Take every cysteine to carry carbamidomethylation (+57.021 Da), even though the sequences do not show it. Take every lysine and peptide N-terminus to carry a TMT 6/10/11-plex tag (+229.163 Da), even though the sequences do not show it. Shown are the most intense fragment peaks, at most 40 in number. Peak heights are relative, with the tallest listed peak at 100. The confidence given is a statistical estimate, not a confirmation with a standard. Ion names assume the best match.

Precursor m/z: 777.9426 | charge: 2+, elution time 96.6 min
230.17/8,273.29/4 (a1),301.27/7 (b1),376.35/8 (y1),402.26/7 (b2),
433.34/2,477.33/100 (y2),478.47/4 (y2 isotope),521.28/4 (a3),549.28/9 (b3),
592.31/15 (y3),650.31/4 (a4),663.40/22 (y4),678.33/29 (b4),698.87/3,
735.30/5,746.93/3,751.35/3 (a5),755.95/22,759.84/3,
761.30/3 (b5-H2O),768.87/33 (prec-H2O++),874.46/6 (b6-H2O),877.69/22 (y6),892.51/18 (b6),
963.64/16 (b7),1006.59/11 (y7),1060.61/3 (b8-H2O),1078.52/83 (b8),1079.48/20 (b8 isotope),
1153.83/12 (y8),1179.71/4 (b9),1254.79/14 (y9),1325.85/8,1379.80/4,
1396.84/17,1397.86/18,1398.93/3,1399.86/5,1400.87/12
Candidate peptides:
- ATFETLADTK (0.99)
Molecular formula: C64[13C]8H117N13[15N]2O22 | Calculated mass: 1553.8707 Da | Precursor error: -0.0 ppm | Bond coverage: 8 of 9 | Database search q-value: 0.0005 | Taxon: Paratrimastix pyriformis | Neutral mass: 1553.871 Da | Residues the ladder does not order: T5-L6

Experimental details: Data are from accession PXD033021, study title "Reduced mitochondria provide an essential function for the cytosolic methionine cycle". The specimen is from Paratrimastix pyriformis. The protease used was trypsin. Instrument = Orbitrap Fusion; fragmentation = CID. Fragment masses are of low resolution, good to about 0.5 m/z.